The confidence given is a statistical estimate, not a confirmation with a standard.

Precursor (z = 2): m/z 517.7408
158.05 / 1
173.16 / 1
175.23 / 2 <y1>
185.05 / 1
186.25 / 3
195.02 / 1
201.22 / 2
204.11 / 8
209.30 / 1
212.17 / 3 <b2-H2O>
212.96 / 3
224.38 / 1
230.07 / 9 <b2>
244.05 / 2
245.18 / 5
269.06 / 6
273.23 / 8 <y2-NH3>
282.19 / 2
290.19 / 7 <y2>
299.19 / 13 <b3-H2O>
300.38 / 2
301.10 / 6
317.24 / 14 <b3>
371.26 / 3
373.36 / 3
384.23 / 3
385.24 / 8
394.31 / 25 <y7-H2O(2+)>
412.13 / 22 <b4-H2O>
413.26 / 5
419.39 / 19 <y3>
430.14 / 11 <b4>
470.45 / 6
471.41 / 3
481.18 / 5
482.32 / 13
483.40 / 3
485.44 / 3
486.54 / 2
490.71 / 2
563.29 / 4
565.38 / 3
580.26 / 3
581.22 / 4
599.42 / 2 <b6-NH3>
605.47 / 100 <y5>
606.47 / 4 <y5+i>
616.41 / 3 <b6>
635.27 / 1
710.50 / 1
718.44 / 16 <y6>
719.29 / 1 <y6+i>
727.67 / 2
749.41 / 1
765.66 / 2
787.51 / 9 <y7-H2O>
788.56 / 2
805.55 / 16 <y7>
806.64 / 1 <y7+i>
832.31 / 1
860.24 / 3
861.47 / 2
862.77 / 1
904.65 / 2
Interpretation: DNSISVQ(+0.98)DR
Est. probability: 99%
Mods: deamidation on Q7; Elemental formula: C40H67N13O19; Calculated monoisotopic mass: 1033.4676 Da; Error: -0.6 ppm; Share of listed intensity explained: 68%; From protein: DNA topoisomerase 4 subunit B (parE, Q59192); Residues whose order the peaks leave open: D1-N2, S5-V6

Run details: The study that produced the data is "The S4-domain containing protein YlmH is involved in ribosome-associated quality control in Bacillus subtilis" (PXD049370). Sample species: Bacillus subtilis subsp. subtilis str. 168. FLAG-tagged protein pulled down with anti-FLAG M2 beads from LB-grown cells, SDS-PAGE, in-gel trypsin digestion, C18 cleanup; Easy-nLC 1200, 50 cm C18 column, 60 min gradient, Q Exactive Plus, HCD, label-free. Recorded for this sample: strain: 168; material: cells; medium: LB; extract: anti-FLAG affinity pull-down, in-gel tryptic digest. Digestion of the proteins employed trypsin. The data come from Q Exactive Plus. Fragments were measured at unit resolution, so match them within 0.5 m/z.